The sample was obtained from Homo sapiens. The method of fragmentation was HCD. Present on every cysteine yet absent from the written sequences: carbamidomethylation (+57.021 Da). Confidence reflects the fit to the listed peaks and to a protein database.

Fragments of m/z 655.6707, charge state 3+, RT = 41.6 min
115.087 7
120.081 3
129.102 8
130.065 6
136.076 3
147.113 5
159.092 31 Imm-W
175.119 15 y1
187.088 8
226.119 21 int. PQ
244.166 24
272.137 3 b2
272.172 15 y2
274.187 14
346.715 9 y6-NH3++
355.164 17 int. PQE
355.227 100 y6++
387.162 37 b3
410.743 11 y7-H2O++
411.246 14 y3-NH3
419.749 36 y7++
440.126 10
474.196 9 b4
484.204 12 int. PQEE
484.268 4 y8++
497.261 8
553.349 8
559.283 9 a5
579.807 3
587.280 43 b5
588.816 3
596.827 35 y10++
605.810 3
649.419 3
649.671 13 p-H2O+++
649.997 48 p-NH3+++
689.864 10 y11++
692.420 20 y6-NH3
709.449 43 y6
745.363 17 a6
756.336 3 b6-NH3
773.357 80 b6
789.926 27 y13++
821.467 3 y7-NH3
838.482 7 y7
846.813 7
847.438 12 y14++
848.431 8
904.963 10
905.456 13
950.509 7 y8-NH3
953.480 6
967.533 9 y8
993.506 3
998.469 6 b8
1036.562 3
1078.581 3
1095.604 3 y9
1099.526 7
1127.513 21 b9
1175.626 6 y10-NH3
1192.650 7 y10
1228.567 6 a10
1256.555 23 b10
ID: RDDSIWPQEEPAIRPR - 99%
PTMs: none; Formula: C85H133N27O27; Calculated monoisotopic mass: 1963.9864 Da; Precursor error: +2.0 ppm; Measured neutral mass: 1963.990 Da